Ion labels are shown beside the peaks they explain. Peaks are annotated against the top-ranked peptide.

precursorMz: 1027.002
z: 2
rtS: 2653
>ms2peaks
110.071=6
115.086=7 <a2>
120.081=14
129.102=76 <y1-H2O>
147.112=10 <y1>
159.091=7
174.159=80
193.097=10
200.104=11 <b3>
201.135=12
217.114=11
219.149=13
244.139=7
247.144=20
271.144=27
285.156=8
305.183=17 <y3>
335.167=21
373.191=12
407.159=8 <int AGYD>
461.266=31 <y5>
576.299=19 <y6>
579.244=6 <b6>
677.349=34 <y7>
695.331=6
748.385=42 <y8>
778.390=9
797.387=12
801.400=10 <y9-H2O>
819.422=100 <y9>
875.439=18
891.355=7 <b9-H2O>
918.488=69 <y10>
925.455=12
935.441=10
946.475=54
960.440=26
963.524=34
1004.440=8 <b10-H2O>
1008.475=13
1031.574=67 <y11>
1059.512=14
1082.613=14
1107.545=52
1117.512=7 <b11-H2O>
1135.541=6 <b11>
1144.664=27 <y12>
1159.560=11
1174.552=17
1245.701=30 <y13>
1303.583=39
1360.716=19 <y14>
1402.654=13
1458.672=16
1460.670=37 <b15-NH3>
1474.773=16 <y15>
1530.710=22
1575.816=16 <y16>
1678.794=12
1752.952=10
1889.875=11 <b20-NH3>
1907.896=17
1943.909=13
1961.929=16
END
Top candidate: AAGYDTNDTLLVAATDGVGTK, 90%
Calculated monoisotopic mass: 2052.0011 Da
Precursor neutral mass: 2051.989 Da
Residues whose order the peaks leave open: A1-G3, Y4-D5, G17-V18, G19-T20

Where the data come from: Enzymatic digestion was performed using trypsin.